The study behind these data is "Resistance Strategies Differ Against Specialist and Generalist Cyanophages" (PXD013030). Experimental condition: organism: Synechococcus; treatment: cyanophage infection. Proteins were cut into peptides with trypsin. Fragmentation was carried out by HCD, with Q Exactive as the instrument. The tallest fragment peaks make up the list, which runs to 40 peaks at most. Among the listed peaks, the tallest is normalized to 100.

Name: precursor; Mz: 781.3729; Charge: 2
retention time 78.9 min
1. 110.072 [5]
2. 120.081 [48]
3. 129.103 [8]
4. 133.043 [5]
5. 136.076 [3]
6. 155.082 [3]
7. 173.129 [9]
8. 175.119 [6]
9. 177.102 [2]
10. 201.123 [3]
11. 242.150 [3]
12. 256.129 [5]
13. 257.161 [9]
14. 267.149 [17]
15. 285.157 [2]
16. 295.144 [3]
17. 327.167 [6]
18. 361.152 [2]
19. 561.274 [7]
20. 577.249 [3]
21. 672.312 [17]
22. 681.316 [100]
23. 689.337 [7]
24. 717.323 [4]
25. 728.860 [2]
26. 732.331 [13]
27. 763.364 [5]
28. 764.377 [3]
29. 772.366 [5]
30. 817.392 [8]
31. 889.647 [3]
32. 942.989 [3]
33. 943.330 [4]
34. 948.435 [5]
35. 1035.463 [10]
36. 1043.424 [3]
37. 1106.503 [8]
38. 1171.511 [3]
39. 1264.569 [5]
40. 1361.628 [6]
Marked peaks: 175.12: y1, 561.27: y5, 689.34: y6, 817.39: y7, 948.44: y8, 1035.46: y9, 1106.50: y10, 1264.57: y12, 1361.63: y13, 681.32: y13^2+, 201.12: b2, 672.31: y6-NH3, 728.86: y14-H2O^2+, 173.13: a2, 772.37: precursor-H2O^2+, 155.08: PG internal, 256.13: PGT internal, 327.17: PGTA internal
Peptide call: SLPGTASMQQGSNQR (prob. 99%)
Mods: none
Elemental formula: C61H104N22O24S
Monoisotopic mass: 1560.7315 Da
Neutral mass: 1560.731 Da
Order not fixed by the main ion series: S1-L2, G4-T5, G11-Q14